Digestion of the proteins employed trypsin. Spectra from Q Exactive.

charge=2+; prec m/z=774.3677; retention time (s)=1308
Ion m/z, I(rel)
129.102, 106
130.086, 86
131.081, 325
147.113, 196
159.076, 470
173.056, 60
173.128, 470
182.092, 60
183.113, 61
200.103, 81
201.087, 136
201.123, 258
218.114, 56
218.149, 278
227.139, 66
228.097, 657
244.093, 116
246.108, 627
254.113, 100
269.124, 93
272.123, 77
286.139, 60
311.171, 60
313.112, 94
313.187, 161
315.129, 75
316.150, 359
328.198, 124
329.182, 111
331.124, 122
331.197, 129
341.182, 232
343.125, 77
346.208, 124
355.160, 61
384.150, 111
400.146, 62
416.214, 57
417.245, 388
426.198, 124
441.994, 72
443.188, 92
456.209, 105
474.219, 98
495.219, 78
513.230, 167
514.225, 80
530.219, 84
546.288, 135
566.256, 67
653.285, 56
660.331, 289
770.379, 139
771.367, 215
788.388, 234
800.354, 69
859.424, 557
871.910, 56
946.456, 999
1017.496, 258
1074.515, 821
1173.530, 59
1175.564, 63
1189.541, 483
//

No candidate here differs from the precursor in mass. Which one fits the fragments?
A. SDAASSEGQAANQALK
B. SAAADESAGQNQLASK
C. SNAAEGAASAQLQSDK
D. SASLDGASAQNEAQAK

D
The b and y ion matches total 1 for A, 2 for B, 2 for C and 15 for D.

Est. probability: 99%
Labelled peaks: {"129.102": "y1-H2O", "130.086": "y1-NH3", "131.081": "a2", "147.113": "y1", "159.076": "b2", "173.056": "int(DG)", "200.103": "int(AQ)", "201.087": "int(EA)", "201.123": "y2-NH3", "218.114": "a3", "218.149": "y2", "228.097": "b3-H2O", "244.093": "int(NE)", "246.108": "b3", "286.139": "int(LDG)", "315.129": "int(NEA)", "316.150": "int(SLD)", "328.198": "y3-H2O", "329.182": "y3-NH3", "331.124": "int(DGAS)", "341.182": "b4-H2O", "346.208": "y3", "417.245": "y4", "443.188": "int(AQNE)", "456.209": "b5-H2O", "474.219": "b5", "513.230": "b6-H2O", "546.288": "y5", "660.331": "y6", "770.379": "y7-H2O", "771.367": "y7-NH3", "788.388": "y7", "859.424": "y8", "946.456": "y9", "1017.496": "y10", "1074.515": "y11", "1189.541": "y12"}